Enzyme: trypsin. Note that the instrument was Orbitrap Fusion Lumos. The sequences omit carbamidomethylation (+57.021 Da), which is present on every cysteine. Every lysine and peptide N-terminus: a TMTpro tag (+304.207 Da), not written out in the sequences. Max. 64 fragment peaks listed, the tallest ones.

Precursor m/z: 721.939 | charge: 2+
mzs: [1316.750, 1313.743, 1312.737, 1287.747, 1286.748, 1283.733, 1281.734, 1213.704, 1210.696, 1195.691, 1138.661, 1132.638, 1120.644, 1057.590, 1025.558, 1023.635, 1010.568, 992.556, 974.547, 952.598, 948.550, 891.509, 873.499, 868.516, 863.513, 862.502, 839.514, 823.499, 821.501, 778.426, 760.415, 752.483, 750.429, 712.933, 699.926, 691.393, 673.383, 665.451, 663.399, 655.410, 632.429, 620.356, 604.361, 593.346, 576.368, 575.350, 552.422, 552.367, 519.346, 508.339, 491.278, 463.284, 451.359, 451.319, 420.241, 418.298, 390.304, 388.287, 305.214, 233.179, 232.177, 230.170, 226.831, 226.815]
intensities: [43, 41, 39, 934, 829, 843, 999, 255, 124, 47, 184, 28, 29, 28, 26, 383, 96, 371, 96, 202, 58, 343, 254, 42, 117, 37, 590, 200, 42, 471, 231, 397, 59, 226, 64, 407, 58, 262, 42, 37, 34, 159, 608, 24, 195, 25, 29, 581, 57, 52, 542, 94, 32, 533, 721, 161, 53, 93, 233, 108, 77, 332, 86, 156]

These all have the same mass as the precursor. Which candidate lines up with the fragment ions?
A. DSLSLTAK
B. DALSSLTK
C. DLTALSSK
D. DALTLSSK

Option B. The b and y ions that match come to 5 for A, 14 for B, 4 for C and 8 for D.

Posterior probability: 99%
Interpreted peaks: 420.241 [b1+], 604.361 [b3+], 839.514 [y5+], 552.367 [y2+], 491.278 [b2+], 451.319 [y1+], 778.426 [b5+], 691.393 [b4+], 752.483 [y4+], 1023.635 [y7+], 992.556 [b7+], 891.509 [b6+], 665.451 [y3+], 873.499 [b6-H2O+], 305.214 [intact tag], 760.415 [b5-H2O+], 712.933 [p-H2O++], 952.598 [y6+], 576.368 [a3+], 863.513 [a6+], 974.547 [b7-H2O+], 463.284 [a2+], 750.429 [a5+], 673.383 [b4-H2O+], 821.501 [y5-H2O+], 663.399 [a4+]